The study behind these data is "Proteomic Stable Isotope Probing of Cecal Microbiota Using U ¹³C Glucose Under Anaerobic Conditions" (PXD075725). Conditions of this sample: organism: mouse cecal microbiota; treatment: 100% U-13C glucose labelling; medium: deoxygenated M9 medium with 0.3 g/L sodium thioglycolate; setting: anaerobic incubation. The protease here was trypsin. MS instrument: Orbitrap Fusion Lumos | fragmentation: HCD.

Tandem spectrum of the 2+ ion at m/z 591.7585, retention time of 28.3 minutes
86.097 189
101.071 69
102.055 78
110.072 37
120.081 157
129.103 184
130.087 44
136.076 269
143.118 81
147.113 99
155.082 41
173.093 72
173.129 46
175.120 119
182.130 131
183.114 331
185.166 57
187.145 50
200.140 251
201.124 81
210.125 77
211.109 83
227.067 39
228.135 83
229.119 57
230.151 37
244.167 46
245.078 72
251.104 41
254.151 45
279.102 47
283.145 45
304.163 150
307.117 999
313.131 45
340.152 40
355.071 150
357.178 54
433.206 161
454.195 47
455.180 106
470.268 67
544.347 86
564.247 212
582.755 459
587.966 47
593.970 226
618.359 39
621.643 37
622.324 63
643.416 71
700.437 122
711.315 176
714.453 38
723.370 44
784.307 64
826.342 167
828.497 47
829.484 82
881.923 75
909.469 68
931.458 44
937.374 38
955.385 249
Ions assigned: parent-H2O^2 582.755, a2 200.140, y7 955.385, y4 564.247, y5 711.315, y6 826.342, y3 433.206, F immonium 120.081, y2 304.163, y1 175.120, b4-NH3 455.180, b2-NH3 211.109, b2 228.135, E immonium 102.055, b2-H2O 210.125, a1 101.071, b3 357.178, b4-H2O 454.195, b3-NH3 340.152, y7-H2O 937.374
Proposed sequence: QVEDFMEER
How sure: 0.99
Other contenders: n/a
Mods: none; Formula: C49H75N13O19S; Monoisotopic mass: 1181.5023 Da; Precursor mass error: +0.1 ppm; Bond coverage: 7 of 8; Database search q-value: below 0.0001; Neutral mass: 1181.502 Da; Residues the ladder does not order: Q1-V2